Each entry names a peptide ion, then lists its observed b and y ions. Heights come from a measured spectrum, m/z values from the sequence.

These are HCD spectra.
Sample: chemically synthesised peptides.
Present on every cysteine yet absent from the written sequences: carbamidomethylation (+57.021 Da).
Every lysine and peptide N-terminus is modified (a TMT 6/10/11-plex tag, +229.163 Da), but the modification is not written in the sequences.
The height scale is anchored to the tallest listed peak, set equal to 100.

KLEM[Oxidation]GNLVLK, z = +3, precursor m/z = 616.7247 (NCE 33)
294.218(10) = b1++; 294.718(3) = y3++; 350.760(13) = b2++
351.260(4) = y4++; 376.276(55) = y1; 415.281(59) = b3++
488.799(17) = b4++; 489.360(100) = y2; 517.309(11) = b5++
574.331(55) = b6++; 574.831(30) = y8++; 587.428(7) = b1
588.428(65) = y3; 630.873(61) = b7++; 631.373(31) = y9++
680.407(35) = b8++; 700.512(2) = b2; 701.512(13) = y4
736.949(8) = b9++; 829.555(3) = b3; 872.577(8) = y6
1019.612(2) = y7

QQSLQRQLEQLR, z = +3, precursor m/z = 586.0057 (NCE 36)
175.119(100) = y1; 288.203(10) = y2; 358.229(29) = b1
416.262(37) = y3; 471.778(10) = y7++; 485.785(30) = b6++
486.287(58) = b2; 535.807(13) = y8++; 545.304(38) = y4
549.815(24) = b7++; 573.319(65) = b3; 592.349(18) = y9++
606.357(25) = b8++; 635.865(11) = y10++; 658.388(45) = y5
670.878(87) = b9++; 686.403(45) = b4; 699.894(21) = y11++
734.907(79) = b10++; 786.447(47) = y6; 791.449(33) = b11++
814.462(22) = b5; 942.548(2) = y7; 1340.748(4) = b9
1398.781(4) = y11

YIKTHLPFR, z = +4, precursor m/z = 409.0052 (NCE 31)
175.119(21) = y1; 210.124(14) = y3++; 266.666(2) = y4++
322.187(8) = y2; 335.195(2) = y5++; 367.899(9) = b5+++
393.234(6) = b1; 405.594(1) = b6+++; 419.240(100) = y3
432.291(27) = b3++; 482.815(83) = b4++; 506.318(2) = b2
532.324(13) = y4; 551.345(65) = b5++; 607.887(2) = b6++
669.383(3) = y5

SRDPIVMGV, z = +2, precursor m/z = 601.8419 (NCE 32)
118.086(3) = y1; 175.108(19) = y2; 306.148(30) = y3
343.195(4) = b4++; 399.737(33) = b5++; 405.217(8) = y4
449.271(100) = b6++; 473.303(3) = b2; 514.792(100) = b7++
543.302(65) = b8++; 588.330(58) = b3; 615.353(28) = y6
798.467(15) = b5; 897.536(35) = b6; 1028.576(10) = b7
1085.598(3) = b8

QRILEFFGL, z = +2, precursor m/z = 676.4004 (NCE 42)
132.102(23) = y1; 189.123(25) = y2; 336.192(6) = y3
358.229(12) = b1; 370.753(13) = b4++; 435.274(100) = b5++
508.808(28) = b6++; 514.330(12) = b2; 582.342(6) = b7++
610.853(7) = b8++; 627.414(4) = b3; 740.498(7) = b4
869.541(41) = b5; 994.572(2) = y8; 1016.609(12) = b6

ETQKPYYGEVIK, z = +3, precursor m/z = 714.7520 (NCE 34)
359.213(33) = b1; 376.276(67) = y1; 460.260(12) = b2
473.292(100) = b4++; 489.360(45) = y2; 521.818(8) = b5++
588.319(18) = b3; 588.428(33) = y3; 599.339(6) = y8++
603.350(61) = b6++; 684.882(49) = b7++; 713.393(22) = b8++
717.471(14) = y4; 774.492(53) = y5; 777.914(63) = b9++
827.448(37) = b10++; 841.998(6) = y10++; 883.990(20) = b11++
892.522(27) = y11++; 937.556(22) = y6; 945.577(10) = b4
1100.619(6) = y7; 1197.672(39) = y8

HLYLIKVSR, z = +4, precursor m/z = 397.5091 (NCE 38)
175.119(24) = y1; 184.118(9) = b1++; 240.660(2) = b2++
262.151(4) = y2; 322.192(2) = b3++; 359.742(23) = y4++
361.219(7) = y3; 367.229(100) = b1; 416.284(40) = y5++
472.826(54) = y6++; 480.313(41) = b2; 554.358(21) = y7++
610.900(2) = y8++; 643.377(9) = b3; 756.461(2) = b4

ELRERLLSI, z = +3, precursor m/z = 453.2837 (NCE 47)
132.102(54) = y1; 219.134(35) = y2; 314.703(35) = b3++
332.218(8) = y3; 359.213(100) = b1; 365.727(8) = y6++
379.224(17) = b4++; 443.777(33) = y7++; 457.274(10) = b5++
472.297(33) = b2; 500.319(8) = y8++; 513.817(4) = b6++
730.446(6) = y6; 757.441(29) = b4; 1026.626(4) = b6

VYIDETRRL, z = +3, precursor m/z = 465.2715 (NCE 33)
222.656(1) = y3++; 273.180(76) = y4++; 288.203(4) = y2
329.239(26) = b1; 337.701(100) = y5++; 395.214(3) = y6++
451.756(1) = y7++; 492.302(54) = b2; 533.288(10) = y8++
553.806(3) = b7++; 605.386(12) = b3; 674.394(1) = y5
720.413(56) = b4; 849.456(13) = b5

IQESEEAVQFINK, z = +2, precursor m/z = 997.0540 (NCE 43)
343.254(100) = b1; 376.276(60) = y1; 471.313(60) = b2
490.319(61) = y2; 600.355(47) = b3; 603.403(24) = y3
687.387(24) = b4; 750.471(19) = y4; 816.430(42) = b5
878.530(12) = y5; 945.473(65) = b6; 977.598(5) = y6
1016.510(57) = b7; 1048.635(4) = y7; 1115.578(23) = b8
1177.678(2) = y8; 1243.637(15) = b9; 1390.705(2) = b10

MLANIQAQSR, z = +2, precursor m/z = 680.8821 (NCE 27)
175.119(70) = y1; 262.151(20) = y2; 361.211(99) = b1
461.247(18) = y4; 474.295(63) = b2; 545.332(40) = b3
589.305(27) = y5; 659.375(100) = b4; 702.389(22) = y6
772.459(39) = b5; 816.432(35) = y7; 887.469(57) = y8
900.517(39) = b6; 971.555(14) = b7; 1000.553(78) = y9
1099.613(14) = b8; 1186.645(18) = b9

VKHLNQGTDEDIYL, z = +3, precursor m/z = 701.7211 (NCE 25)
132.102(2) = y1; 295.165(30) = y2; 525.845(2) = b5++
589.874(3) = b6++; 618.385(1) = b7++; 668.909(2) = b8++
726.422(7) = b9++; 790.943(4) = b10++; 848.457(100) = b11++
904.999(73) = b12++; 986.531(6) = b13++